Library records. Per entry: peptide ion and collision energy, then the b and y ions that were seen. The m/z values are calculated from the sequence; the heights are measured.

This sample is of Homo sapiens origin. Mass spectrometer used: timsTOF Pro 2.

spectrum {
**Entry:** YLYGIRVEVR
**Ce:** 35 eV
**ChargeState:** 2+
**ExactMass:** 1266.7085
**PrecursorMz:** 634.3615
mass/charge|Relative intensity|ion
277.155|1938|b2
497.239|2585|b4
610.324|1496|b5
658.399|1327|y5
771.484|7040|y6
991.568|9999|y8
994.536|2788|b8
1104.652|884|y9
}

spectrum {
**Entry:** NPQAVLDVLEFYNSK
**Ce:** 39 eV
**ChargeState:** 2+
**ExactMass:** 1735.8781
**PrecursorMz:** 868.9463
mass/charge|Relative intensity|ion
348.188|9101|y3
411.199|9999|b4
510.267|4270|b5
511.251|6181|y4
623.351|6967|b6
658.320|5620|y5
738.378|6406|b7
837.446|8202|b8
900.446|4045|y7
950.531|3034|b9
1114.542|2472|y9
1226.642|5395|b11
1227.626|7641|y10
1326.694|7079|y11
1389.705|4382|b12
1397.731|5058|y12
}

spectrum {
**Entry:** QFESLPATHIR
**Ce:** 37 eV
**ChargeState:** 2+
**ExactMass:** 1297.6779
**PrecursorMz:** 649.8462
mass/charge|Relative intensity|ion
276.134|3252|b2
405.177|3220|b3
425.262|1748|y3
492.209|2453|b4
526.310|337|y4
597.347|2546|y5
605.293|2178|b5
694.399|9999|y6
807.484|1503|y7
894.516|2976|y8
1023.558|1687|y9
1170.627|2147|y10
}

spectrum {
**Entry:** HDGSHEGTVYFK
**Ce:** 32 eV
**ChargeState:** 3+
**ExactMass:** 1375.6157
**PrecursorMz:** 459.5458
mass/charge|Relative intensity|ion
253.093|4321|b2
267.606|9999|b5^2
294.181|7372|y2
310.115|5170|b3
360.638|7201|b7^2
397.147|6440|b4
411.162|8051|b8^2
457.245|763|y3
534.206|8730|b5
534.261|3559|y9^2
556.313|5082|y4
657.361|2203|y5
663.248|5761|b6
714.382|5253|y6
720.270|5761|b7
843.425|2795|y7
920.386|6694|b9
}

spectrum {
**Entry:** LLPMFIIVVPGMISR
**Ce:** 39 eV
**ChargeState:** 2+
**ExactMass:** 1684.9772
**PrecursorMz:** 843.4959
mass/charge|Relative intensity|ion
227.175|5219|b2
455.269|1765|b4
602.337|5956|b5
660.350|6103|y6
715.421|4558|b6
759.418|6689|y7
828.505|1765|b7
858.487|9999|y8
927.574|5439|b8
971.571|3457|y9
1026.642|4118|b9
1084.655|2793|y10
1231.723|3088|y11
}

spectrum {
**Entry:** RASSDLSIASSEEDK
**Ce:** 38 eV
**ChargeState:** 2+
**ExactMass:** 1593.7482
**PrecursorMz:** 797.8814
mass/charge|Relative intensity|ion
262.140|9999|y2
517.237|5600|b5
520.225|1999|y4
607.257|9599|y5
694.289|4318|y6
717.353|3999|b7
765.326|2800|y7
830.437|1839|b8
878.410|6957|y8
988.506|3601|b10
1075.538|5361|b11
1204.580|4399|b12
}

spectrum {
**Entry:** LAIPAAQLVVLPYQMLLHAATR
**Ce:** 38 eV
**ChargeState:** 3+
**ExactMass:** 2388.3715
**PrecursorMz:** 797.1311
mass/charge|Relative intensity|ion
418.241|5903|y4
466.302|5327|b5
555.300|4343|y5
650.845|6723|y11^2
665.398|4426|b7
668.384|4836|y6
707.387|9999|y12^2
756.921|4343|y13^2
778.482|1557|b8
781.468|3606|y7
806.456|3852|y14^2
862.998|7050|y15^2
877.551|2213|b9
912.508|4099|y8
998.064|4672|y18^2
1046.590|3361|y19^2
1300.683|3689|y11
1413.767|3361|y12
}

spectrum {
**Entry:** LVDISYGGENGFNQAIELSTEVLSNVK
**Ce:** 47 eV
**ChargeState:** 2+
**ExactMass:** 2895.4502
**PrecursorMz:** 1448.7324
mass/charge|Relative intensity|ion
447.256|9999|y4
691.366|9838|b6
788.451|7255|y7
889.499|6450|y8
934.452|3225|b9
976.531|3547|y9
1252.584|1451|b12
1402.779|1451|y13
}

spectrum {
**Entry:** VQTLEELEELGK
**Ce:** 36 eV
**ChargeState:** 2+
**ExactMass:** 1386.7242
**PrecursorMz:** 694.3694
mass/charge|Relative intensity|ion
228.134|7094|b2
317.218|8373|y3
329.182|9999|b3
446.261|8139|y4
575.304|6860|y5
688.388|5932|y6
700.351|4882|b6
813.435|7206|b7
817.430|7094|y7
946.473|7094|y8
1059.557|6625|y9
1160.604|9184|y10
}

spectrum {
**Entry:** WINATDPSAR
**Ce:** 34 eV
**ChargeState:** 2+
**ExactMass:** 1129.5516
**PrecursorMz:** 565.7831
mass/charge|Relative intensity|ion
300.171|1105|b2
414.214|2057|b3
430.241|9999|y4
545.268|2134|y5
646.315|2287|y6
701.325|1003|b6
717.353|1850|y7
831.396|7094|y8
944.480|2262|y9
}

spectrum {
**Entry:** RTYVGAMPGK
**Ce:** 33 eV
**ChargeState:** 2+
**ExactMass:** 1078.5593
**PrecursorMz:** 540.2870
mass/charge|Relative intensity|ion
301.187|9999|y3
432.228|8334|y4
577.309|6664|b5
648.346|8886|b6
779.387|5834|b7
822.418|3193|y8
}

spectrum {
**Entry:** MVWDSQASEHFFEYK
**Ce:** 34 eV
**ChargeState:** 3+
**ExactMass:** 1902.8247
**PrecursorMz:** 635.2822
mass/charge|Relative intensity|ion
231.116|2385|b2
310.176|7524|y2
417.195|1743|b3
435.711|7890|y6^2
439.219|5414|y3
532.222|4953|b4
543.748|6879|y8^2
579.267|8442|y9^2
586.287|4035|y4
686.812|6147|y11^2
733.314|8715|b12^2
733.356|8529|y5
744.326|8988|y12^2
837.365|9999|y13^2
870.414|2110|y6
886.899|4128|y14^2
999.457|4863|y7
1086.489|1009|y8
1157.526|5414|y9
1285.585|2385|y10
1372.617|5781|y11
1487.644|6327|y12
}